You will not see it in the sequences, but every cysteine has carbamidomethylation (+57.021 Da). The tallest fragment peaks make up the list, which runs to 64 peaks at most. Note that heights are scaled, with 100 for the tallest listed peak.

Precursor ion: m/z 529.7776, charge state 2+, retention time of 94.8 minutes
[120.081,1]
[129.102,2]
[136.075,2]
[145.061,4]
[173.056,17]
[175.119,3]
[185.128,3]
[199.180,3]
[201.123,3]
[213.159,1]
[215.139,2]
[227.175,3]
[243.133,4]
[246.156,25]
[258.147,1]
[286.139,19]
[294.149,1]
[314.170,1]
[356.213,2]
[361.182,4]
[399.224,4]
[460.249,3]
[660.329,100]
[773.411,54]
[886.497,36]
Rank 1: (carb)-ELLEAVDAR
Match probability: 0.90
Other candidates: n/a
Elemental formula: C44H75N13O17
Monoisotopic mass: 1057.5404 Da
Precursor error: +0.2 ppm
Bond coverage: 7 of 8
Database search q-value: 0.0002
Taxon: Homo sapiens
Precursor neutral mass: 1057.541 Da
Interpreted peaks: [(175.12, "y1"), (246.16, "y2"), (361.18, "y3"), (460.25, "y4"), (660.33, "y6"), (773.41, "y7"), (886.50, "y8"), (173.06, "b1"), (286.14, "b2"), (399.22, "b3"), (145.06, "a1"), (258.15, "a2"), (199.18, "int LL-CO"), (215.14, "int LE-CO"), (227.18, "int LL"), (243.13, "int LE"), (314.17, "int LEA")]

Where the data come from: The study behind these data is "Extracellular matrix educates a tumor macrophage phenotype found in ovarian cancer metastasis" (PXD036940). Taxonomy: Homo sapiens. The peptides come from proteins digested with trypsin. Run on Q Exactive.